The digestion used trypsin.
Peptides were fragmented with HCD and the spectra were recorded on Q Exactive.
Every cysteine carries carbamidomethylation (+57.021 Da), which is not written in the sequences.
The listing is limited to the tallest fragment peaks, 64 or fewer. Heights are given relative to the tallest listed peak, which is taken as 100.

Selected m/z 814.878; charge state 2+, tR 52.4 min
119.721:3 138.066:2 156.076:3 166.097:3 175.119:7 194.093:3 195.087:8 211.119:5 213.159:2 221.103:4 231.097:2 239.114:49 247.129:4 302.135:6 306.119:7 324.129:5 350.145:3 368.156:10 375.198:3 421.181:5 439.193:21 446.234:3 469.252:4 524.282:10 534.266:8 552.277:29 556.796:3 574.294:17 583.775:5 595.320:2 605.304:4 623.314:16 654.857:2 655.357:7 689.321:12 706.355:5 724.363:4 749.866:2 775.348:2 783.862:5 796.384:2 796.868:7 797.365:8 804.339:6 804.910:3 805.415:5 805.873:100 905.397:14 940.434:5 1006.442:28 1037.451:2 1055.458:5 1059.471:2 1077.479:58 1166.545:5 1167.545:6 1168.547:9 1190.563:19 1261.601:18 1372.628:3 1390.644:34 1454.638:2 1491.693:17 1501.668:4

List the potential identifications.
HTEAIATTDDQAAER
Estimated probability: 0.99

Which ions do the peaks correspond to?
- y1, 175.12
- a2, 211.12
- b2-H2O, 221.10
- int(TE), 231.10
- b2, 239.11
- int(TEA), 302.14
- b3-H2O, 350.15
- b3, 368.16
- y3, 375.20
- b4-H2O, 421.18
- b4, 439.19
- y4, 446.23
- a5, 524.28
- b5-H2O, 534.27
- b5, 552.28
- y5, 574.29
- a6, 595.32
- b6-H2O, 605.30
- b6, 623.31
- y6, 689.32
- b7-H2O, 706.36
- b7, 724.36
- precursor-H2O++, 805.87
- y8, 905.40
- b9, 940.43
- y9, 1006.44
- b10-H2O, 1037.45
- b10, 1055.46
- y10-H2O, 1059.47
- y10, 1077.48
- y11, 1190.56
- y12, 1261.60
- y13-H2O, 1372.63
- y13, 1390.64
- b14, 1454.64
- y14, 1491.69

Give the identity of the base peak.
The annotation at m/z 805.873 is precursor-H2O++, which stands for the whole peptide after loss of water.

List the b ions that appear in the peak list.
b2, b3, b4, b5, b6, b7, b9, b10 and b14.

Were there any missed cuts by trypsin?
Missed sites: 0.

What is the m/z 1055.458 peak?
Ion: b10. m/z: 1055.458. Corresponds to the first 10 residues (HTEAIATTDD), charge 1+.